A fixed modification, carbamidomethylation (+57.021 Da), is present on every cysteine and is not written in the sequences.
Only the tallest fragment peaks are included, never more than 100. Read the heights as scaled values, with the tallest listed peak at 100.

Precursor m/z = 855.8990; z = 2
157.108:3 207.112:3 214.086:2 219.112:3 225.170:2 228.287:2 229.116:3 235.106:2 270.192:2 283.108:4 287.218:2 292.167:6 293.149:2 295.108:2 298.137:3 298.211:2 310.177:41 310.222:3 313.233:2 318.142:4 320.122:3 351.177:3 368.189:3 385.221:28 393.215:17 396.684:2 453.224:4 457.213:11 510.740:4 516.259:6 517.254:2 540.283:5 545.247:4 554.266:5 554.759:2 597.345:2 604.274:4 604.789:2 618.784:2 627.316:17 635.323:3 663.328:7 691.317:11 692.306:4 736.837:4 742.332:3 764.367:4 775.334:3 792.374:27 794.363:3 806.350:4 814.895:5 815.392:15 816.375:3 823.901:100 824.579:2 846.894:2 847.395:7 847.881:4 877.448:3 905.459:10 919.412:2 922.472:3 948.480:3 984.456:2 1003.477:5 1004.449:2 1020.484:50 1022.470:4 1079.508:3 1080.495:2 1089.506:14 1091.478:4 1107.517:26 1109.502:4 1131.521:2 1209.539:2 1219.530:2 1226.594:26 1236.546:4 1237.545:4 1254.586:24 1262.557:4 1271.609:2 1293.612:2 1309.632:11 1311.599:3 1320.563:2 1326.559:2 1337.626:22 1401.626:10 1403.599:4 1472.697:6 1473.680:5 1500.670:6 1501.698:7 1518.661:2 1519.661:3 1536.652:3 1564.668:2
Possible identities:
#1 RLDMFELDSFM[Oxidation]YK (prob. 99%)
Modified residues: oxidation on M11
Chemical formula: C77H115N17O23S2
Monoisotopic mass: 1709.7793 Da
Mass error: +2.4 ppm
Share of listed intensity explained: 72%
Bonds covered: 11 of 12
Order taken from the database: R1-L2
Peak annotations:
207.112,int(SF-CO)
235.106,int(SF)
270.192,b2
292.167,y2-H2O
293.149,y2-NH3
310.177,y2
368.189,b3-NH3
385.221,b3
393.215,y3-CH4SO
396.684,b6 2+
453.224,b7 2+
457.213,y3
510.740,b8 2+
516.259,b4
540.283,y4-CH4SO
545.247,b9-H2O 2+
554.266,b9 2+
604.274,y4
618.784,b10-H2O 2+
627.316,y5-CH4SO
663.328,b5
691.317,y5
692.306,b11-H2O 2+
775.334,b6-NH3
792.374,b6
806.350,y6
823.901,p-CH4SO 2+
846.894,p-H2O 2+
847.395,p-NH3 2+
905.459,b7
919.412,y7
1020.484,b8
1089.506,b9-H2O
1107.517,b9
1226.594,a10
1237.545,b10-NH3
1254.586,b10
1326.559,y10
1337.626,b11-CH4SO
1401.626,b11
1536.652,y12-H2O
1564.668,b12

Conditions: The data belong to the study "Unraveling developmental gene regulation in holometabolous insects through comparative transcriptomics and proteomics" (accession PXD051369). Sample from Bombyx mori. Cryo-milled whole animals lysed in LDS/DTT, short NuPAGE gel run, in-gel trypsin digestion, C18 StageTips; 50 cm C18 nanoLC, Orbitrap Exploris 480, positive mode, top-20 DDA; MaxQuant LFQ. The enzyme used for digestion was trypsin. Spectra were acquired by HCD fragmentation; the instrument was Orbitrap Exploris 480.